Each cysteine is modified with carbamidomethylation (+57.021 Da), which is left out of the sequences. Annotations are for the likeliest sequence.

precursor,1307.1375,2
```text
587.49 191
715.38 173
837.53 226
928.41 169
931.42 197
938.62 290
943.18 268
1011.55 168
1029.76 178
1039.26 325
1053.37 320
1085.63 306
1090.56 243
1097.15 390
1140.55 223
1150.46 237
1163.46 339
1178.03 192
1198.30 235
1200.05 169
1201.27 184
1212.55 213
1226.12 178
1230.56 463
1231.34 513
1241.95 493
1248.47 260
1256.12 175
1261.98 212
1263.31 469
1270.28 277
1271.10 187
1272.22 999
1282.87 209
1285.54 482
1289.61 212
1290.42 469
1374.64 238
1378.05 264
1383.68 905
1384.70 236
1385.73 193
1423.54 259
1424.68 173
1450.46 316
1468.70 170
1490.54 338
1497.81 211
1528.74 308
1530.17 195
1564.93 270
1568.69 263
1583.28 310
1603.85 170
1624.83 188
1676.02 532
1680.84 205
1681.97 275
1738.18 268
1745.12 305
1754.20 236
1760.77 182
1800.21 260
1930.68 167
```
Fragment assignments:
- 837.53: y6
- 938.62: y7
- 1085.63: y8
- 1383.68: y11
- 1624.83: y13
- 1681.97: y14
- 1230.56: b12
- 1528.74: b15
- 1676.02: b16
- 1212.55: b12-H2O
- 1384.70: y11 isotope
Candidate sequences:
1. DLASSEELSGQLGQLFTEEQIYR [fairly high, 90%]
Modifications: none
Molecular formula: C113H177N29O42
Calculated monoisotopic mass: 2612.2606 Da
Mass error: -0.1 ppm
Intensity explained: 22%
Cleavages seen: 6 of 22
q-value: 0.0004
Protein match: Glucose-6-phosphate 1-dehydrogenase (KP509_22G049900, A0A8T2S4Z9)
Location: 186-208
Order taken from the database: D1-S9, Q11-L12, G13-L15, E18-R23

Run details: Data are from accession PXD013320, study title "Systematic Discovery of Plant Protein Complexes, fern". Sample: Ceratopteris richardii. Conditions of this sample: run type: fraction series; material: frond extract; extract: native extract, size exclusion chromatography. Proteolytic enzyme: trypsin. Instrument of acquisition: Orbitrap Fusion. Expect fragment mass errors of up to 0.5 m/z.